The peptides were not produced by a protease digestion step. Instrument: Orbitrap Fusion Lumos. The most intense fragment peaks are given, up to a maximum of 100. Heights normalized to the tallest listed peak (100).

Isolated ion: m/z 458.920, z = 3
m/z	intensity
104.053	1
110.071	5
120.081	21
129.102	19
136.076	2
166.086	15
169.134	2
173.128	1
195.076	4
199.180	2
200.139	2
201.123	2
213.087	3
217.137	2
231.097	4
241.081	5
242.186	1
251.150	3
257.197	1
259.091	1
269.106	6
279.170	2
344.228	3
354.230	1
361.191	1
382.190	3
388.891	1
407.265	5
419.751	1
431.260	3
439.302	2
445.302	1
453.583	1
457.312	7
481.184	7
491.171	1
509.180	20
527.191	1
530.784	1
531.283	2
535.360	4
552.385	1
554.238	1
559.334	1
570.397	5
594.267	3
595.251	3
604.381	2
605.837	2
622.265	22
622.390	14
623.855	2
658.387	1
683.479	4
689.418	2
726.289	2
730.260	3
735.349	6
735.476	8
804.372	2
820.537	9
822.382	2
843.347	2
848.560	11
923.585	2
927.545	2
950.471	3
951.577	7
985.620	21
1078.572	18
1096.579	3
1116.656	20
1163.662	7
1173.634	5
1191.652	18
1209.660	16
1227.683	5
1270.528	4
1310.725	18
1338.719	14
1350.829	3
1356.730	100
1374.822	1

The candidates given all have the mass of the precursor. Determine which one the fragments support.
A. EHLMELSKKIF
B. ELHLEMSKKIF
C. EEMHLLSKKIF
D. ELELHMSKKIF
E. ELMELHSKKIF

Option: C; peptide: EEMHLLSKKIF. b and y ions matched in the spectrum: 8 for A, 7 for B, 13 for C, 7 for D and 7 for E.

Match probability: 99%
Peak assignments:
104.053 → imm. M
110.071 → imm. H
120.081 → imm. F
166.086 → y1
173.128 → int. LS-CO
201.123 → int. LS
231.097 → a2
241.081 → b2-H2O
242.186 → int. KI
251.150 → int. HL
257.197 → int. KK
259.091 → b2
269.106 → int. MH
279.170 → y2
344.228 → int. SKK
382.190 → int. MHL
407.265 → y3
457.312 → int. LSKK
509.180 → b4-H2O
527.191 → b4
535.360 → y4
604.381 → y5-H2O
622.265 → b5-H2O
622.390 → y5
735.349 → b6-H2O
735.476 → y6
822.382 → b7-H2O
848.560 → y7
950.471 → b8-H2O
985.620 → y8
1078.572 → b9-H2O
1096.579 → b9
1116.656 → y9
1191.652 → b10-H2O
1209.660 → b10
1227.683 → y10-H2O